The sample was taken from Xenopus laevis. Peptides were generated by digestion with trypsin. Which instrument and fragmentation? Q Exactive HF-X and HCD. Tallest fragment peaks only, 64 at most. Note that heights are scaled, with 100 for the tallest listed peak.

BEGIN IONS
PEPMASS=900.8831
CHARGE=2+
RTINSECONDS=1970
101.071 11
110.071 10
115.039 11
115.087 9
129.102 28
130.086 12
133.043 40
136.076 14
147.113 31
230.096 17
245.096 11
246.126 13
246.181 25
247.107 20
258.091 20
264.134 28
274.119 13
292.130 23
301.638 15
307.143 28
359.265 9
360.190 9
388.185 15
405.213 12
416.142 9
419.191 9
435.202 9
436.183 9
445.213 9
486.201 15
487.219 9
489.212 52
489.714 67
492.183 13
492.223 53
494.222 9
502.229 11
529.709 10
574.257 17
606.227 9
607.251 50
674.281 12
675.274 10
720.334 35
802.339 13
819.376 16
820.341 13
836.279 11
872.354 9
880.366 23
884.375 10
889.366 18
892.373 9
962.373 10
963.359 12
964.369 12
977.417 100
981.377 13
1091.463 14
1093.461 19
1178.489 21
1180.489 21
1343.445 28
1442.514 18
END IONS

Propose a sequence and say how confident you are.
[Gln->pyro-Glu]-QNEHNDDYDNDVIVK
Assignment confidence: 0.99

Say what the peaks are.
147.113 = y1 +K, 246.181 = y2 +V, 359.265 = y3 +I, 492.183 = b4, 606.227 = b5 +N, 836.279 = b7 +DD, 1343.445 = b11, 1442.514 = b12 +V, 129.102 = y1-H2O, 130.086 = y1-NH3, 892.373 = prec-NH3²⁺, 101.071 = Imm-Q, 110.071 = Imm-H, 136.076 = Imm-Y